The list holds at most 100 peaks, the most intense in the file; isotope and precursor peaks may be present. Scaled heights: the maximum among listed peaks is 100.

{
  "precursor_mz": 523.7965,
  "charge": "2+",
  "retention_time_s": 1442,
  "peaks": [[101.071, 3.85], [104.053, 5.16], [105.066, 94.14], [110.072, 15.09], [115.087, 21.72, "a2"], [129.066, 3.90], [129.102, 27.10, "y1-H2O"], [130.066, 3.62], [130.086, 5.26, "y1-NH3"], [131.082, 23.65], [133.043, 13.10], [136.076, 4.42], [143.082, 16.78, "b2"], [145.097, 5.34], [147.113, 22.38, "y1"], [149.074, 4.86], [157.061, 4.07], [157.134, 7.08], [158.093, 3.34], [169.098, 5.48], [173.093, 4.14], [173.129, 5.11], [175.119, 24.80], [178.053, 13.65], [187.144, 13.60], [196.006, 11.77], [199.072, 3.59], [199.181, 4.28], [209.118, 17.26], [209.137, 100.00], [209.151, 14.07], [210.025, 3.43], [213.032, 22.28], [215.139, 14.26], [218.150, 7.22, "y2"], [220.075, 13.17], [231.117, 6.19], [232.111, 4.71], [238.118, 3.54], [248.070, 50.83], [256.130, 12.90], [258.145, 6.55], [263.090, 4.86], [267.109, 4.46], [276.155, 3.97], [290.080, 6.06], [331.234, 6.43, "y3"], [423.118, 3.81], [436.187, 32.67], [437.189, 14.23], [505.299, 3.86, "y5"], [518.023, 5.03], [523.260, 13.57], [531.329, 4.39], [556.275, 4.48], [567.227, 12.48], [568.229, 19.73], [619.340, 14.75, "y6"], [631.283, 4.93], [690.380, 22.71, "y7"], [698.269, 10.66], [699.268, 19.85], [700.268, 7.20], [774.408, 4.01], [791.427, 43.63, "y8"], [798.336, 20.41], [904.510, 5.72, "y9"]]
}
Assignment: AAITANSSLAK, probability 99%
Chemical formula: C44H79N13O16
Monoisotopic mass: 1045.5768 Da
Mass error: +1.6 ppm
Explained intensity: 21%
Cleavages seen: 8 of 10
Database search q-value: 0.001
Protein's organism: Macrostomum lignano
Measured neutral mass: 1045.578 Da

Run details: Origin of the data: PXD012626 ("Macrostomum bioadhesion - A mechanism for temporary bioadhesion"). The sample was obtained from Macrostomum lignano. Sample details: strain: DV1; material: tail tissue; extract: deglycosylated. Proteins were cut into peptides with trypsin. Instrument: Q Exactive (fragmentation by HCD).